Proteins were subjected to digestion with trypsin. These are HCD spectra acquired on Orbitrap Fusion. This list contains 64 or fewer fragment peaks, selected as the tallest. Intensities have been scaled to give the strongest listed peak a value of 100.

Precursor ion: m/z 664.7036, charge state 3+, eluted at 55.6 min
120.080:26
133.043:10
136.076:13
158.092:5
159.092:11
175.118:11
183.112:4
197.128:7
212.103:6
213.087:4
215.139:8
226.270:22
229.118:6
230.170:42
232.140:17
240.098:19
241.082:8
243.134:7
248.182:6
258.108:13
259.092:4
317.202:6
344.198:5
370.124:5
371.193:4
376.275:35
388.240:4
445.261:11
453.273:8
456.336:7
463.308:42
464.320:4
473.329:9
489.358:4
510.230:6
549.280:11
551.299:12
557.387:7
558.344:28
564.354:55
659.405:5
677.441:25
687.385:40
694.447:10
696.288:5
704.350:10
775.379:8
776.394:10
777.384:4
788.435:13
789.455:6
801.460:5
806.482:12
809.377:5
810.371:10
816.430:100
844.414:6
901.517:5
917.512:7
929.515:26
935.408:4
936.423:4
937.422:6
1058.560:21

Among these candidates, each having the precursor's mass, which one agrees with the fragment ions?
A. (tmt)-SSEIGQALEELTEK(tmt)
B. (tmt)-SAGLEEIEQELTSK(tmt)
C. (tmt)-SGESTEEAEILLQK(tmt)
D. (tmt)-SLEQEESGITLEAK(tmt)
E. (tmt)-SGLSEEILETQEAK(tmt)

Answer: B
Matching b and y ions: 2 for A, 13 for B, 2 for C, 4 for D and 2 for E.

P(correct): 99%
Ions assigned:
* 376.275 = y1
* 463.308 = y2
* 564.354 = y3
* 677.441 = y4
* 806.482 = y5
* 317.202 = b1
* 388.240 = b2
* 445.261 = b3
* 558.344 = b4
* 687.385 = b5
* 816.430 = b6
* 929.515 = b7
* 1058.560 = b8
* 789.455 = y5-NH3
* 917.512 = y6-NH3
* 788.435 = a6
* 901.517 = a7
* 197.128 = internal LT-H2O
* 215.139 = internal LT
* 240.098 = internal EQ-H2O
* 241.082 = internal EE-H2O
* 243.134 = internal LE
* 258.108 = internal EQ
* 259.092 = internal EE
* 371.193 = internal IEQ
* 230.170 = tag ion